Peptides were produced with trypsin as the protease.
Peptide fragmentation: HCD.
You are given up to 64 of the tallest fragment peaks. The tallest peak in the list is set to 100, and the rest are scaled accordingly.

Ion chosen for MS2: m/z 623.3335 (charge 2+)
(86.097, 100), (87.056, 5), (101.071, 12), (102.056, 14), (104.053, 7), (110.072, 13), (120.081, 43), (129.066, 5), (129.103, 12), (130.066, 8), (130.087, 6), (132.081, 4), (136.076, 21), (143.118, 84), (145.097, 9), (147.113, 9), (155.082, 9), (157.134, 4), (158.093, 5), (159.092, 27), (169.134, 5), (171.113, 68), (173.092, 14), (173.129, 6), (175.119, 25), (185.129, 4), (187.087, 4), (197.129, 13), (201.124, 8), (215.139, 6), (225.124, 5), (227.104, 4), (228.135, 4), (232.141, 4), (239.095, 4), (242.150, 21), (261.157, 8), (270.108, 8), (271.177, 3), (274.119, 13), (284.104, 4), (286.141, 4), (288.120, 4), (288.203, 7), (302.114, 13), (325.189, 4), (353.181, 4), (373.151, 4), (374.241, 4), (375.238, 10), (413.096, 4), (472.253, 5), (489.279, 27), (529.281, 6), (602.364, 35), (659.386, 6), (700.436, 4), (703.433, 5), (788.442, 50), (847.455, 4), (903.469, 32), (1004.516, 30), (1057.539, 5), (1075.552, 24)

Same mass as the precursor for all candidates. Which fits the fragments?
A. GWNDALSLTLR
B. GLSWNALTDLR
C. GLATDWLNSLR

C (GLATDWLNSLR). Matched b and y ions by option: 2 for A, 4 for B and 11 for C.

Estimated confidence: 99%
Explained peaks: Imm-L/I 86.097, Imm-N 87.056, a(2) 143.118, int AT-CO 145.097, int AT-H2O 155.082, int LA-CO 157.134, y(1)-NH3 158.093, Imm-W 159.092, b(2) 171.113, int AT 173.092, int SL-CO 173.129, y(1) 175.119, int LA 185.129, int SL 201.124, int LN 228.135, b(3) 242.150, int ATD-H2O 270.108, y(2)-NH3 271.177, int DW-CO 274.119, int ATD 288.120, y(2) 288.203, int DW 302.114, b(4)-H2O 325.189, y(3) 375.238, y(4)-NH3 472.253, y(4) 489.279, y(5) 602.364, y(6) 788.442, y(7) 903.469, y(8) 1004.516, y(9)-H2O 1057.539, y(9) 1075.552